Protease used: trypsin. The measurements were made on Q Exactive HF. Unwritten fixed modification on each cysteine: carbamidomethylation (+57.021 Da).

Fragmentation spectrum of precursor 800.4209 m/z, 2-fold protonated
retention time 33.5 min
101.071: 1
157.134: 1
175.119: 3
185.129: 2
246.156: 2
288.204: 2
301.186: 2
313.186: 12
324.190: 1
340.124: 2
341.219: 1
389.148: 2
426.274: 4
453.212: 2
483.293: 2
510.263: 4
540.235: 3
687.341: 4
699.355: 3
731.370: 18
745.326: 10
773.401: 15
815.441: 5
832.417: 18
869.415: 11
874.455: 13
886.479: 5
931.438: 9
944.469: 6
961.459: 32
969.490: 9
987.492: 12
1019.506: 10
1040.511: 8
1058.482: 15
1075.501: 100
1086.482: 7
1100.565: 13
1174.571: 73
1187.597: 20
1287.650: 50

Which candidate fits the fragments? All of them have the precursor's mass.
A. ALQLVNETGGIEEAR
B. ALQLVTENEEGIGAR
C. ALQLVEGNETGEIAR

Final answer: A, ALQLVNETGGIEEAR. b and y ions matched to peaks: 11 for A, 9 for B and 8 for C.

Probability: 99%
Explained peaks: 175.119 [y1 +R] | 246.156 [y2 +A] | 731.370 [y7] | 832.417 [y8 +T] | 961.459 [y9 +E] | 1075.501 [y10 +N] | 1174.571 [y11 +V] | 1287.650 [y12 +L] | 185.129 [b2 +AL] | 313.186 [b3 +Q] | 426.274 [b4 +L] | 1058.482 [y10-NH3] | 699.355 [y13-H2O^2+] | 157.134 [a2] | 341.219 [internal QLV] | 101.071 [imm Q]